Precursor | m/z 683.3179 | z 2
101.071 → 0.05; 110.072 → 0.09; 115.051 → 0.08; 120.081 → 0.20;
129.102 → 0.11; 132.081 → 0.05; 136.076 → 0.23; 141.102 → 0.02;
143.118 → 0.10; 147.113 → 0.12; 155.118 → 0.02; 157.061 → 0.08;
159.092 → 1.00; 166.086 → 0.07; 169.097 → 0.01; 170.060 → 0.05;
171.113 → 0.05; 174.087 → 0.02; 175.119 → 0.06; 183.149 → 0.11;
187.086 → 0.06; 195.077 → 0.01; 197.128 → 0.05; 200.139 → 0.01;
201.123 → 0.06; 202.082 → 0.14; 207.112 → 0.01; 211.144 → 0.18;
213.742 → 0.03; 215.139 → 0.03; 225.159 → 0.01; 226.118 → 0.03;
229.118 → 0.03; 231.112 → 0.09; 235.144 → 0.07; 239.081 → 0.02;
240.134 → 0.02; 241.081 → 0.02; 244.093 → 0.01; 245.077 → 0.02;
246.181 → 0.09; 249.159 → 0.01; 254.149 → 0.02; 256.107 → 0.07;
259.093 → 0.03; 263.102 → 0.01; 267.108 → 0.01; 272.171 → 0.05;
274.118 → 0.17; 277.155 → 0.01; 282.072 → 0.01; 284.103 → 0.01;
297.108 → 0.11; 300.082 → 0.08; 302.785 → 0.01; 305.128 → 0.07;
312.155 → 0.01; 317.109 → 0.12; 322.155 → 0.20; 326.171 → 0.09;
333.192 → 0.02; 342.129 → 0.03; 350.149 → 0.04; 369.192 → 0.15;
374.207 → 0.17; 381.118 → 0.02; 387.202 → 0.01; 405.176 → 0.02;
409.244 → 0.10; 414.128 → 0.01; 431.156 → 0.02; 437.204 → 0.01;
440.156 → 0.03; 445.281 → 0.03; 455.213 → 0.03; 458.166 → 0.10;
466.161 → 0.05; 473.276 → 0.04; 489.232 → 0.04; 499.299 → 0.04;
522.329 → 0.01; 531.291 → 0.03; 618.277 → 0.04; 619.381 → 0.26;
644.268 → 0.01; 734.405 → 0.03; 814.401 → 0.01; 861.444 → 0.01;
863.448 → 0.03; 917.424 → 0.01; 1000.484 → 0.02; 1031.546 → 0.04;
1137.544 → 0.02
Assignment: SNDWEDPLYVK, high, 99%
Mods: none
Chemical formula: C62H88N14O21
Theoretical neutral mass: 1364.6248 Da
Mass error: -2.6 ppm
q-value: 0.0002
Precursor neutral mass: 1364.621 Da
Fragment assignments: 129.102 y(1)-H2O; 136.076 imm. Y; 147.113 y(1); 159.092 imm. W; 174.087 a(2); 202.082 b(2); 246.181 y(2); 300.082 b(3)-NH3; 317.109 b(3); 326.171 int. DPL; 342.129 int. EDP; 374.207 int. PLY; 409.244 y(3); 431.156 int. DWE; 455.213 int. EDPL; 473.276 int. PLYV; 489.232 int. DPLY; 522.329 y(4); 619.381 y(5); 734.405 y(6); 863.448 y(7)

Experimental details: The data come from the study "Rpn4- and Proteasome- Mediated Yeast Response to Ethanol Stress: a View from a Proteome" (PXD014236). The sample was sourced from Saccharomyces cerevisiae. Cells lysed by sonication in ProteaseMAX, reduced, alkylated, trypsin digested, desalted on Oasis HLB. Nano LC C18 (120 min gradient) on Q Exactive HF, DDA top 15. Conditions of this sample: medium: YPD. Digestion protease: trypsin. Tandem mass spectra were obtained on Q Exactive HF.